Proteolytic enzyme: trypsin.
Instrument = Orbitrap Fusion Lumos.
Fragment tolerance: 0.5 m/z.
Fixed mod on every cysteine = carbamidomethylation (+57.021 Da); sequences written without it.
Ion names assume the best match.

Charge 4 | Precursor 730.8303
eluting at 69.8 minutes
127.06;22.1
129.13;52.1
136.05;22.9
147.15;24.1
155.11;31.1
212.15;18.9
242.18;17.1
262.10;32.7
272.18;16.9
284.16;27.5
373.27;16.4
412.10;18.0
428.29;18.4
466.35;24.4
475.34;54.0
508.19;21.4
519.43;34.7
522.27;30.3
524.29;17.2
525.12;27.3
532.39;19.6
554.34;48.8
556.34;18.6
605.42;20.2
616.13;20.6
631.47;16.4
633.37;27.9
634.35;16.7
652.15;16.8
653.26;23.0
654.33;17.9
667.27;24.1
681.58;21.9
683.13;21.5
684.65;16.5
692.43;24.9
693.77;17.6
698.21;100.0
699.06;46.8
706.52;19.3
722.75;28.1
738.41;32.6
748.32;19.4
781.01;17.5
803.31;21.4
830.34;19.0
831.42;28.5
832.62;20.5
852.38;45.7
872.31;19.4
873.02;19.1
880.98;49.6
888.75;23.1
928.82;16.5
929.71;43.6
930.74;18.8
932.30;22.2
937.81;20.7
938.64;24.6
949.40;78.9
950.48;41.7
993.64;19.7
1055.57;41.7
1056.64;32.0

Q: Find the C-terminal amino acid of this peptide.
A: The residue is lysine (K).

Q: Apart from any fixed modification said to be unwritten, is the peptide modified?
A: Yes. Present: phosphorylation on S7.

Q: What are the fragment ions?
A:
ion	m/z
y8	949.40
y1-H2O	129.13
y7	852.38
b16++	929.71
y8 isotope	950.48
y2	262.10
y6	738.41
b2	155.11
y4	522.27
b3	284.16
y1	147.15
y15++	888.75
b6	653.26
a2	127.06
b7-NH3	803.31
y16++ or b17-H3PO4++	937.81
y17-H2O++	993.64
y9++	532.39
b15++	872.31
b4	412.10

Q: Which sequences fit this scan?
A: GPEQLKS(+79.97)PEVQRAENNNPNSEMEDK 99%

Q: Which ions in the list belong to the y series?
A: y1, y2, y4, y6, y7, y8, y9 and y15.